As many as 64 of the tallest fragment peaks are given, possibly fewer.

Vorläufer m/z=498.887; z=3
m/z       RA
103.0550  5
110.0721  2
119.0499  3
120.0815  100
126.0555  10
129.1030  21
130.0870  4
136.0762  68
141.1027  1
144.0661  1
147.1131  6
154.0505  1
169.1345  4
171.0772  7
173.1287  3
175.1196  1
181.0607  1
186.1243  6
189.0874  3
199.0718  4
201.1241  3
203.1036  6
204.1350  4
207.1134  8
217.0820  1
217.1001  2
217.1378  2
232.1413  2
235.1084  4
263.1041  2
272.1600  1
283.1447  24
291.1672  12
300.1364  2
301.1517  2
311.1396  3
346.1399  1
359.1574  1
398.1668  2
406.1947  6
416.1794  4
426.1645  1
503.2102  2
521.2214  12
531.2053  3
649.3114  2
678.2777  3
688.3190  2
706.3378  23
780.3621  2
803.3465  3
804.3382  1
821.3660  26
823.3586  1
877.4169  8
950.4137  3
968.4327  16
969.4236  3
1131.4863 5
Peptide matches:
1) ESFYFDGKDDSGK (high, 99%)
Modified residues: none; Bonds covered: 10 of 12; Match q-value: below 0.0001
Identified fragments: 120.0815 = Imm-F; 129.1030 = y1-18; 130.0870 = y1-17; 136.0762 = Imm-Y; 147.1131 = y1; 186.1243 = y2-18; 189.0874 = a2; 199.0718 = b2-18; 204.1350 = y2; 207.1134 = internal-SF-28; 217.0820 = b2; 235.1084 = internal-SF; 263.1041 = internal-FD; 283.1447 = internal-FY-28; 291.1672 = y3; 301.1517 = internal-DGK; 311.1396 = internal-FY; 346.1399 = b3-18; 359.1574 = internal-KDD; 406.1947 = y4; 416.1794 = internal-DGKD; 426.1645 = internal-YFD; 503.2102 = y5-18; 521.2214 = y5; 649.3114 = y6; 706.3378 = y7; 804.3382 = y8-17; 821.3660 = y8; 968.4327 = y9

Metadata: Recorded for this sample: material: cell pellet. The sample was digested using trypsin. Which instrument? Q Exactive.